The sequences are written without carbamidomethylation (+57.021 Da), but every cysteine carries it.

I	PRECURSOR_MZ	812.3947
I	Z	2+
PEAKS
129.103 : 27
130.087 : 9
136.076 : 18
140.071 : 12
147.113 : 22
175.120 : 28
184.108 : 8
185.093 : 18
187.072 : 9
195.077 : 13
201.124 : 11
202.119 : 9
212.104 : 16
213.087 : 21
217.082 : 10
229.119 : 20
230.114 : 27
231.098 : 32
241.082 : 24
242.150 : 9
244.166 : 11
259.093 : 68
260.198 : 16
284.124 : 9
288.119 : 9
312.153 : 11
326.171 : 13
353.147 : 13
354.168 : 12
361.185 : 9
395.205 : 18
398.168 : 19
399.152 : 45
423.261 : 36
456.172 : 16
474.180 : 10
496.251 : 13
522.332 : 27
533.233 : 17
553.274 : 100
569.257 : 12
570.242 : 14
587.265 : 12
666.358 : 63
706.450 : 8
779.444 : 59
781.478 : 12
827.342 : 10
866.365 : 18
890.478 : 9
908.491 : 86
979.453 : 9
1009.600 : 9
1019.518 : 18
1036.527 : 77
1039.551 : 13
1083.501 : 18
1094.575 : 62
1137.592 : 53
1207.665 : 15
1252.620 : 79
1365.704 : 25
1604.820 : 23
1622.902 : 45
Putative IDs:
  EEIDTQELLGTGYR - very high, 99%
Molecular formula: C69H110N18O27
Precursor error: -2.4 ppm
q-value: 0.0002
From protein: UvrABC system protein B (uvrB, A0ABY3Z926)
Fragment ions:
ion	m/z
Y immonium	136.076
y(1)	175.120
internal ID-CO	201.124
internal TQ-CO	202.119
internal TQ-H2O	212.104
internal DT	217.082
internal ID	229.119
internal TQ	230.114
a(2)	231.098
b(2)-H2O	241.082
b(2)	259.093
b(3)-H2O	354.168
y(3)	395.205
y(4)	496.251
y(5)	553.274
b(5)-H2O	570.242
y(6)	666.358
y(7)	779.444
b(7)-H2O	827.342
y(8)-H2O	890.478
y(8)	908.491
y(9)-NH3	1019.518
y(10)	1137.592
y(11)	1252.620
y(12)	1365.704

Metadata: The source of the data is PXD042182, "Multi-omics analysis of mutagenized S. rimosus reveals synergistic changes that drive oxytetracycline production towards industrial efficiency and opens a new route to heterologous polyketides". The sample under study is from Streptomyces rimosus subsp. rimosus. Conditions of this sample: material: cells. Peptides were produced with trypsin as the protease. Data acquired on Q Exactive HF. The peak lists were processed by MaxQuant, which moves fragments of known charge to their 1+ m/z.